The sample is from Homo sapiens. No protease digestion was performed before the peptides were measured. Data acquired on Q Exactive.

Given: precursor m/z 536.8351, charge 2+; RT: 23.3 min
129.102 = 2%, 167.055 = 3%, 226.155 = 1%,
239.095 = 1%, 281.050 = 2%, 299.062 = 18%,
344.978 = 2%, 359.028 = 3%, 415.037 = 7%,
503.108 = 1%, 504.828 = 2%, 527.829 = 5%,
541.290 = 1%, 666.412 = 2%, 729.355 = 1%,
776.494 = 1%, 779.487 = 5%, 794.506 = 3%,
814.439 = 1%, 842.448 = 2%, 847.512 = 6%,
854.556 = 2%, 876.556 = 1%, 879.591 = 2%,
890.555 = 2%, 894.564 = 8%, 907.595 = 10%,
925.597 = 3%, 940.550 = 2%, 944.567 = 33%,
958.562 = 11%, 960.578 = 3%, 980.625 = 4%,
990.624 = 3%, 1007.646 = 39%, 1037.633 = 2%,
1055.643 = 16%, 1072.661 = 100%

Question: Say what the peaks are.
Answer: 847.512 y7, 944.567 y8 +P, 226.155 b2 +KP, 794.506 b7, 907.595 b8 +L, 776.494 b7-H2O, 890.555 b8-NH3, 879.591 a8, 527.829 precursor-H2O++, 1072.661 precursor

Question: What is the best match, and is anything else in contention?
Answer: KPGQRKVLF (confident)

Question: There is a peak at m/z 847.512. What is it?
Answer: m/z 847.512 is due to y7, that is, the last 7 residues (GQRKVLF), charge 1+.